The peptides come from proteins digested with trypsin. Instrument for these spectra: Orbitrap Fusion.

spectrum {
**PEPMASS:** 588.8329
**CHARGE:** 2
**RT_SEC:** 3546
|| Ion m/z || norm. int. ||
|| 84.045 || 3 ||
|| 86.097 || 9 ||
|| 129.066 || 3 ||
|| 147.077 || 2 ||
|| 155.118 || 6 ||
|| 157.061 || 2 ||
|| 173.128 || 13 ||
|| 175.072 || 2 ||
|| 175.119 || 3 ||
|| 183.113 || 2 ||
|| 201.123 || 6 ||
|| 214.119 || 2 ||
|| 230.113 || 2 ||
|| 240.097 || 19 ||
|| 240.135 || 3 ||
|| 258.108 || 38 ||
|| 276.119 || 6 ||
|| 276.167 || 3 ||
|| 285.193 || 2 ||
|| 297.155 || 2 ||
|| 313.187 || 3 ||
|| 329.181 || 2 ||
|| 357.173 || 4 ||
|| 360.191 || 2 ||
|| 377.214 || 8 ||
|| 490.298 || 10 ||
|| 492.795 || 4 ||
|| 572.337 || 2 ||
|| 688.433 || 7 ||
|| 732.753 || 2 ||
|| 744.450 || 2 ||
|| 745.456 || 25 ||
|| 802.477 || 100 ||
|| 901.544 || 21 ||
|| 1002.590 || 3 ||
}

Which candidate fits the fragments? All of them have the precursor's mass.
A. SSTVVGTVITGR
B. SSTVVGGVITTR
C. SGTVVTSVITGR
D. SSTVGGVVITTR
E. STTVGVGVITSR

D, sequence SSTVGGVVITTR. Matching b and y ions: 6 for A, 9 for B, 1 for C, 11 for D and 1 for E.

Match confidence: 0.99
Assignments: 175.12 (y(1) +R); 276.17 (y(2) +T); 377.21 (y(3) +T); 490.30 (y(4) +I); 688.43 (y(6) +VV); 745.46 (y(7) +G); 802.48 (y(8) +G); 901.54 (y(9) +V); 1002.59 (y(10) +T); 175.07 (b(2) +SS); 276.12 (b(3) +T); 360.19 (y(3)-NH3); 572.34 (y(5)-NH3); 492.80 (y(10)-H2O^2); 157.06 (b(2)-H2O); 258.11 (b(3)-H2O); 357.17 (b(4)-H2O); 147.08 (a(2)); 173.13 (int(TV-CO)); 183.11 (int(TV-H2O)); 201.12 (int(TV)); 214.12 (int(VGG)); 313.19 (int(VGGV)); 86.10 (immonium L/I)